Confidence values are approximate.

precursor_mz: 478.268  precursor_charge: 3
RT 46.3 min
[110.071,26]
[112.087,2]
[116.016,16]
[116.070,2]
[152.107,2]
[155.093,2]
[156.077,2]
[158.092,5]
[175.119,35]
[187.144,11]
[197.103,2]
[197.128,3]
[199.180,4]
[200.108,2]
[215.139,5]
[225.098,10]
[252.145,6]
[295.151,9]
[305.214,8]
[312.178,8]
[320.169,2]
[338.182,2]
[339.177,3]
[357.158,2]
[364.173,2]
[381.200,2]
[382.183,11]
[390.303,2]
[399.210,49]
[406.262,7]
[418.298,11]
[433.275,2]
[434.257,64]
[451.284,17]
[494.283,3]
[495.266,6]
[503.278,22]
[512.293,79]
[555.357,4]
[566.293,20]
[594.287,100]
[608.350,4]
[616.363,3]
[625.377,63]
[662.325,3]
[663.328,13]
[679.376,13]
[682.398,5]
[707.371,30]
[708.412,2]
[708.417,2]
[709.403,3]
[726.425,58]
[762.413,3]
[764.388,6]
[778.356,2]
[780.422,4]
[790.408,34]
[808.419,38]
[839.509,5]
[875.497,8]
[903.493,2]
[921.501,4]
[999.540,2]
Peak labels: 175.119: y1, 312.178: y2, 399.210: y3, 200.108: y3++, 512.293: y4, 625.377: y5, 726.425: y6, 839.509: y7, 999.540: y8, 434.257: b1, 594.287: b2, 707.371: b3, 808.419: b4, 921.501: b5, 158.092: y1-NH3, 295.151: y2-NH3, 381.200: y3-H2O, 382.183: y3-NH3, 494.283: y4-H2O, 495.266: y4-NH3, 608.350: y5-NH3, 708.417: y6-H2O, 709.403: y6-NH3, 790.408: b4-H2O, 903.493: b5-H2O, 406.262: a1, 566.293: a2, 679.376: a3, 780.422: a4, 187.144: internal LT-CO, 197.103: internal SH-CO, 197.128: internal LT-H2O, 215.139: internal LT, 225.098: internal SH, 320.169: internal LSH-H2O, 338.182: internal LSH, 110.071: imm H, 112.087: imm R-NH3, 305.214: intact tag
Match: [TMTpro]-EC[Carbamidomethyl]LTLLSHR
Estimated confidence: 0.99
Formula: C55[13C]7H106N16[15N]2O18S
Monoisotopic mass: 1431.7829 Da
Bond coverage: 8 of 8
Precursor neutral mass: 1431.782 Da
Residues the ladder does not order: none

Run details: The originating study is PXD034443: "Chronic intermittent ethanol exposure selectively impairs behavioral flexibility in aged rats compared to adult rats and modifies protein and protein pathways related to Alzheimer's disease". The origin of the sample is Rattus norvegicus. The sample: material: hippocampus; time: aged (70 weeks old at start); tmt mix: ethanol gavage and water gavage rats; fraction: 17. Digest: trypsin. Spectra from Q Exactive HF.